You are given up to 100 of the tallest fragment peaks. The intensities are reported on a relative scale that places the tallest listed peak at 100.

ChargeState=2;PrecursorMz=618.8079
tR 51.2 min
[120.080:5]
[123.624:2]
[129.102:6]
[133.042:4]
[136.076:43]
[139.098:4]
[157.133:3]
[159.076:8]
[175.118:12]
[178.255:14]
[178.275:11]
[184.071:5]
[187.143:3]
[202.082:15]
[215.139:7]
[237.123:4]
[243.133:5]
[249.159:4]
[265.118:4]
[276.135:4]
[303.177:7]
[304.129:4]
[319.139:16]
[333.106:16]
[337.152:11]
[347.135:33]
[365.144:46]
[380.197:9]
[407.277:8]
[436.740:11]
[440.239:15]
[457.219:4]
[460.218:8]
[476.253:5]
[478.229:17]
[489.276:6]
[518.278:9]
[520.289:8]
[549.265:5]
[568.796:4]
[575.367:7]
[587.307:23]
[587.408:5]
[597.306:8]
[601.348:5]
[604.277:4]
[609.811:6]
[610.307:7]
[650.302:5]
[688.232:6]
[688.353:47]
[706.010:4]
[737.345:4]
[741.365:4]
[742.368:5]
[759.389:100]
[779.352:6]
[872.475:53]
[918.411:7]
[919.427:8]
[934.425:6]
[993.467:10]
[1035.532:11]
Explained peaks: 175.118 -> y(1), 303.177 -> y(2), 440.239 -> y(3), 587.307 -> y(4), 688.353 -> y(5), 759.389 -> y(6), 380.197 -> y(6)^2, 872.475 -> y(7), 436.740 -> y(7)^2, 1035.532 -> y(8), 518.278 -> y(8)^2, 568.796 -> y(9)^2, 202.082 -> b(2), 365.144 -> b(3), 478.229 -> b(4), 549.265 -> b(5), 742.368 -> y(6)-NH3, 184.071 -> b(2)-H2O, 347.135 -> b(3)-H2O, 460.218 -> b(4)-H2O, 337.152 -> a(3), 609.811 -> parent-H2O^2, 237.123 -> internal TY-CO, 265.118 -> internal TY, 457.219 -> internal ATFH, 120.080 -> immonium F, 136.076 -> immonium Y
Top candidate: (+43.01)-GTYLATFHQR (0.90)
Mods: carbamylation on the N-terminus; Formula: C55H81N17O16; Precursor mass error: -2.8 ppm; From protein: Eukaryotic translation initiation factor 3 subunit B (Eif3b, Q8JZQ9); Protein's organism: Mus musculus; Neutral mass: 1235.601 Da

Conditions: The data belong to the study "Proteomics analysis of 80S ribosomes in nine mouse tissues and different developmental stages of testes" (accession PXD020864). The sample is from Mus musculus. Experimental condition: material: liver; time: adult; extract: 80S ribosome (monosome) proteins. The peptides result from digestion with trypsin. MS2 spectra: HCD, acquired on Orbitrap Fusion Lumos.